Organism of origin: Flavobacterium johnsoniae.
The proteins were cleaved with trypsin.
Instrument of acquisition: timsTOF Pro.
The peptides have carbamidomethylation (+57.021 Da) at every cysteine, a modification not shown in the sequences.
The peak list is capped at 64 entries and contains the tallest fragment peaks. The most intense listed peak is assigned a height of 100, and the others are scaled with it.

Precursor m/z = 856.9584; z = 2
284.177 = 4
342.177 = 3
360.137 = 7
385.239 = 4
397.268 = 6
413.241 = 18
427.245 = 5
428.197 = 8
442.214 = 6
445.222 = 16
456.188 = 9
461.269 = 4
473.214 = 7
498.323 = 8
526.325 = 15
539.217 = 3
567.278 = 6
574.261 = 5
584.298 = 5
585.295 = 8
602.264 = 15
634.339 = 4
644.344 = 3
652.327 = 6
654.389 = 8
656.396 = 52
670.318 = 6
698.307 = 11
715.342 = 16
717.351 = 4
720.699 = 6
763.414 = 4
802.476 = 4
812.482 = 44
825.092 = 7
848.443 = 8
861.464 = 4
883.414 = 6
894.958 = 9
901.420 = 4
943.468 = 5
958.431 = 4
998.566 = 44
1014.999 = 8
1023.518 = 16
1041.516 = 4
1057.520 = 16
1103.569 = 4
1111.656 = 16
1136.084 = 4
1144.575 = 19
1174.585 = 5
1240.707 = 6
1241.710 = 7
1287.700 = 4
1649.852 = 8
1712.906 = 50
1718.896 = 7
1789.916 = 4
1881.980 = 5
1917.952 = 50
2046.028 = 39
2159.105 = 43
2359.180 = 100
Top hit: MGNGIEIWGVPEVLAK [0.90]
Calculated monoisotopic mass: 1711.8967 Da; Intensity explained: 41%; Bonds covered: 7 of 15; Protein: DNA polymerase I (polA, A5FJH6); Organism: Flavobacterium johnsoniae; Residues whose order the peaks leave open: M1-G4, P11-K16
Explained peaks: {"y6+": 656.396, "precursor+": 1712.906, "y8+": 812.482, "y9+": 998.566, "a5+": 445.222, "b7+": 715.342, "y10+": 1111.656, "b10+": 1057.520, "b6+": 602.264, "b7-NH3+": 698.307, "b5-NH3+": 456.188, "precursor-NH3++": 848.443, "b4+": 360.137, "b5+": 473.214, "y11+ M+1": 1241.710, "b8-H2O+": 883.414, "y11+": 1240.707, "a6+": 574.261, "b8+": 901.420, "b9+": 958.431, "int. GNGI": 342.177}
Probably mixed in: VIAELQEAADLMLAADDKNVTVNK/3 at m/z 857.78, with b4+ 413.241, y4+ 461.269, b5+ 526.325, y7+ 802.476, y10+ 1103.569, y18+ 1917.952, y20+ 2159.105, y22+ 2359.180